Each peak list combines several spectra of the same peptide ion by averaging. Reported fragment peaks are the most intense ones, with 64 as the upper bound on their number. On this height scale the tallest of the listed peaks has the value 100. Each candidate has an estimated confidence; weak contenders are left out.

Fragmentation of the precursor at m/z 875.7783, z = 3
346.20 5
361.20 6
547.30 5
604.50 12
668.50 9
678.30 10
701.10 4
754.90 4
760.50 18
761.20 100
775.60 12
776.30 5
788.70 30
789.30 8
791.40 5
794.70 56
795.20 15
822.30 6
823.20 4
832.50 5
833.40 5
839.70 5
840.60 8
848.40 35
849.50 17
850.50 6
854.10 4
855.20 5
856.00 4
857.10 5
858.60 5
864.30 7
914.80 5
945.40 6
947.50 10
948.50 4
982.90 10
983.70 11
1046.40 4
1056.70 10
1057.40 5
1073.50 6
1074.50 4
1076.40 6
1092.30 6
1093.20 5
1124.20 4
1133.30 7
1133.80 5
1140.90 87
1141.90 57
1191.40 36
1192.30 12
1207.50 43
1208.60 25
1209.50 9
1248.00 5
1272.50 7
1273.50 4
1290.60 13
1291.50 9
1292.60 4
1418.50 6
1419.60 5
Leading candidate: MLTPAFHYDTLKPYVGIMADSVR (confidence 99%)
PTMs: none
Cleavages seen: 13 of 22
From protein: Cytochrome P450 4A12 (Cyp4a12, P24464)
Taxon: Rattus norvegicus
Order not fixed by the main ion series: M1-L2, P4-A5, H7-D9, T10-L11, P13-Y14, A19-D20, S21-R23
Explained peaks:
mz,ion
346.20,b3
361.20,y3
547.30,y5
604.50,y11(2+)
668.50,y12(2+)
678.30,y6
761.20,y20(3+)
775.60,y14(2+)
788.70,y21-H2O(3+) or y21-NH3(3+)
791.40,y7
794.70,y21(3+)
848.40,y8
849.50,y8+i
947.50,y9
948.50,y9+i
982.90,y17(2+)
1056.70,y18(2+)
1076.40,b9
1140.90,y20(2+)
1191.40,y21(2+)
1207.50,y11
1208.60,y11+i
1290.60,b11
1291.50,b11+i

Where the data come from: Species: Rattus norvegicus. The peptide ions were fragmented by CID. Fragment m/z values are accurate only to about 0.5.